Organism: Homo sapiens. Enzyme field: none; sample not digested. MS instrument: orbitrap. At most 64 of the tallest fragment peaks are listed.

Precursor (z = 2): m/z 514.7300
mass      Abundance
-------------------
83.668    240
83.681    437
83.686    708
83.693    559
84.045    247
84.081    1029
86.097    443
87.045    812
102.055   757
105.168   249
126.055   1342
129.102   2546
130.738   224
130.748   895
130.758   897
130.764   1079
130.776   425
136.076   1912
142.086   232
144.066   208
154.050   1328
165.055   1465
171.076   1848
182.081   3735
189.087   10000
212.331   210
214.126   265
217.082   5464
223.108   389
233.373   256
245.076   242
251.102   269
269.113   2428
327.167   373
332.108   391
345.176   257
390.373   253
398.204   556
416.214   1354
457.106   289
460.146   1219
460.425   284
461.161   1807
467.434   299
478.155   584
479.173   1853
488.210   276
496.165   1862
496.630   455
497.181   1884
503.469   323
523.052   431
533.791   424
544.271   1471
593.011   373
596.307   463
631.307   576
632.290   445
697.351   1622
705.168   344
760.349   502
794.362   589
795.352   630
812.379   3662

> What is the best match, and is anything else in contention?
{"SEDTKAQSY": 0.99}

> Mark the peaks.
y1 +Y 182.08
y2 +S 269.11
y5 +KAQ 596.31
y6 +T 697.35
y7 +D 812.38
b2 +SE 217.08
b3 +D 332.11
b6 +TKA 632.29
b7 +Q 760.35
y2-H2O 251.10
y7-H2O 794.36
y7-NH3 795.35
a2 189.09
internal ED 245.08
internal DTK-H2O 327.17
internal DTK 345.18
internal DTKA 416.21
imm. E-H2O 84.05
imm. K-NH3 84.08
imm. E 102.06
imm. Y 136.08

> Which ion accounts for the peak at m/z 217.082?
That's b2 at m/z 217.082, in other words the first 2 residues (SE), charge 1+.

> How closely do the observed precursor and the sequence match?
Expected m/z 514.7302; deviation -0.4 ppm.

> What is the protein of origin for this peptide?
Centrosomal protein of 68 kDa (CEP68, Q76N32), residues 13 to 21.